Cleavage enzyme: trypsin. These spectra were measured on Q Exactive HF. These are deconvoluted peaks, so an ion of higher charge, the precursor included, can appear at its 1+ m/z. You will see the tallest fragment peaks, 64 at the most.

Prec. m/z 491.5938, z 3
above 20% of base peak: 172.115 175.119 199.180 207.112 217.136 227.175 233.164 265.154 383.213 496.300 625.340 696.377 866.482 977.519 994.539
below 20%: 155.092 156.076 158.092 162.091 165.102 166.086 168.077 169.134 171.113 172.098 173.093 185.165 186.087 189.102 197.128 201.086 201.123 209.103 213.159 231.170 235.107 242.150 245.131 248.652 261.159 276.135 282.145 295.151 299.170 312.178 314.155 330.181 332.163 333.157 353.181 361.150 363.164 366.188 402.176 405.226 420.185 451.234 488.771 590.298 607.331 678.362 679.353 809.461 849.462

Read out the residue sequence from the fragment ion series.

The precursor at m/z 491.5938, charge 3+, has a neutral mass of 1471.760 Da.

y-ion series, C-terminus onward, starting at 19.018 (water plus a proton):
y1 175.119: +156.101 = R
y2 312.178: +137.059 = H
y3 383.213: +71.035 = A
y4 496.300: +113.087 = L/I
y5 625.340: +129.040 = E
y6 696.377: +71.037 = A
y7 809.461: +113.084 = L/I
y8 866.482: +57.021 = G
y9 994.539: +128.057 = Q
Remaining mass between the last y ion and MH+: 478.23 = residues not identified by this step

b series, read from the N-terminus, starting from a proton (1.007):
b2 245.131: +244.124 = possibly F + P, or L/I + M
b3 332.163: +87.032 = S

Across the two ladders, b 332.163 to the complement of y 994.539: 147.07 = F

These steps get as far as [gap 244.124]SFQGLAELAHR, leaving the gaps open. Each L may be isoleucine.

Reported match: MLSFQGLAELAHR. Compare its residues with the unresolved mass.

ML weighs 244.125, for the gap of 244.124.
Calculated mass 1471.761 Da; observed 1471.760 Da.

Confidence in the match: confident
Marked peaks:
- 866.48: y8
- 217.14: a2
- 696.38: y6
- 207.11: SF-28 internal
- 496.30: y4
- 625.34: y5
- 175.12: y1
- 383.21: y3
- 977.52: y9-17
- 994.54: y9
- 312.18: y2
- 809.46: y7
- 276.14: FQ internal
- 235.11: SF internal
- 245.13: b2
- 186.09: QG internal
- 295.15: y2-17
- 488.77: y9-18^2
- 201.09: AE internal
- 420.19: SFQG internal
- 607.33: y5-18
- 366.19: y3-17
- 158.09: y1-17
- 333.16: FQG internal
- 299.17: QGL internal
- 209.10: AH internal
- 849.46: y8-17
- 201.12: LS internal
- 332.16: b3
- 679.35: y6-17
- 314.16: b3-18
- 171.11: GL internal
- 363.16: SFQ internal
- 173.09: AE-28 internal
- 678.36: y6-18
- 242.15: GLA internal
- 248.65: y4^2